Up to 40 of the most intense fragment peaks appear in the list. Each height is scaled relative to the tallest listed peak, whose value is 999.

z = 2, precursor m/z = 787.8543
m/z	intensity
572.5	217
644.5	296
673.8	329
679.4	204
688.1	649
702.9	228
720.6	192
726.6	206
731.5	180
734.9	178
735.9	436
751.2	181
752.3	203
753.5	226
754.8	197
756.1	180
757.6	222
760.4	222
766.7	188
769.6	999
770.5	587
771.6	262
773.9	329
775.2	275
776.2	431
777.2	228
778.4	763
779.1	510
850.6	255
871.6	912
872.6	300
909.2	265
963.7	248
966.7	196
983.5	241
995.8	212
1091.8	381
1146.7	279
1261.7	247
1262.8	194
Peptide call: LSLDGW(+31.99)PEYYDGK (85%)
PTMs: dioxidation on W6
Calculated mass: 1573.6937 Da
Precursor mass error: +0.2 ppm
Share of listed intensity explained: 27%
Bonds covered: 5 of 12
Neutral mass: 1573.694 Da
Labelled peaks: y11²⁺ 688.1, y12²⁺ 731.5, prec-H2O²⁺ 778.4, y7 871.6, y7 iso1 872.6, y9 1146.7, y10 1261.7, y10 iso1 1262.8

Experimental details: Material from Selaginella moellendorffii was analysed. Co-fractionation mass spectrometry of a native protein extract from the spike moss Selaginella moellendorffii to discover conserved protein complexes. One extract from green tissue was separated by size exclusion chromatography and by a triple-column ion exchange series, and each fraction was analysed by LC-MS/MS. Experimental condition: run type: fraction series; material: green tissue; extract: native protein extract, size exclusion chromatography; fraction: SEC fraction 12. The digest was prepared with trypsin. Mass spectrometer used: Orbitrap Fusion Lumos. Low-resolution MS/MS; allow 0.5 m/z on fragment masses.